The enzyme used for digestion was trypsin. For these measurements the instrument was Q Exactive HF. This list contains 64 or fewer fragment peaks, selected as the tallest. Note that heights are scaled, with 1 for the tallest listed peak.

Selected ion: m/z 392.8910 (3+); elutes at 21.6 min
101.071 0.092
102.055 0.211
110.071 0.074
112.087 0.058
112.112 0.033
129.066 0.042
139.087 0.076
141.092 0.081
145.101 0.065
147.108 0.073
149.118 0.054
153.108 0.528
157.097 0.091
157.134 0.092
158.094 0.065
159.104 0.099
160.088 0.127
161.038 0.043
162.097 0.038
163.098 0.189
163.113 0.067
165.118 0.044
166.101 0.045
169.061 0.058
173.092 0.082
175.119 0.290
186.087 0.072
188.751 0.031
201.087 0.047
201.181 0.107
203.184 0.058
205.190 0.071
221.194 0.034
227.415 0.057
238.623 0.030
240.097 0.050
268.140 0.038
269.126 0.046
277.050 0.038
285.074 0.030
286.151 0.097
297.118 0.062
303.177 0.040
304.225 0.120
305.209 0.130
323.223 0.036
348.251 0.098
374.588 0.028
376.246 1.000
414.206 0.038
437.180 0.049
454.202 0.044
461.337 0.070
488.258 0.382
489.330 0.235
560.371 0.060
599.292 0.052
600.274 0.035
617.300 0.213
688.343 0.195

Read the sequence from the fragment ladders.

At charge 3+, a precursor m/z of 392.8910 gives a neutral mass of 1175.651 Da.

y ions: C-terminus first, starting mass water plus a proton (19.018):
y1 175.119: +156.101 = R
y2 303.177: +128.058 = Q
y4 488.258: +185.081 = a gap, perhaps A + N, or G + Q
y5 617.300: +129.042 = E
y6 688.343: +71.043 = A
Intact peptide (MH+) less the final y ion: 488.32 = a gap, perhaps A + L/I, after taking off the terminal +304.21

b ions, from the N-terminus, starting at a proton (1.007):
b1 376.246: +375.239 = A with the terminal +304.21
b2 489.330: +113.084 = L/I
b3 560.371: +71.041 = A

What the steps support is [iTRAQ8plex]-ALAE(185.081 Da)QR; they leave the rest open. L stands for leucine or isoleucine, which have the same mass.

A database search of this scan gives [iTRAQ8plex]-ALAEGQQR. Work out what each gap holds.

185.081: GQ, 185.080 by calculation
Peptide mass: 1175.657 Da (calculated).

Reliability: 0.99
Assignments:
175.12 → y1
303.18 → y2
488.26 → y4
617.30 → y5
688.34 → y6
376.25 → b1
489.33 → b2
560.37 → b3
158.09 → y1-NH3
286.15 → y2-NH3
414.21 → y3-NH3
599.29 → y5-H2O
600.27 → y5-NH3
348.25 → a1
461.34 → a2
173.09 → int AE-CO
186.09 → int GQ
201.09 → int AE
101.07 → immonium Q
102.06 → immonium E
112.09 → immonium R-NH3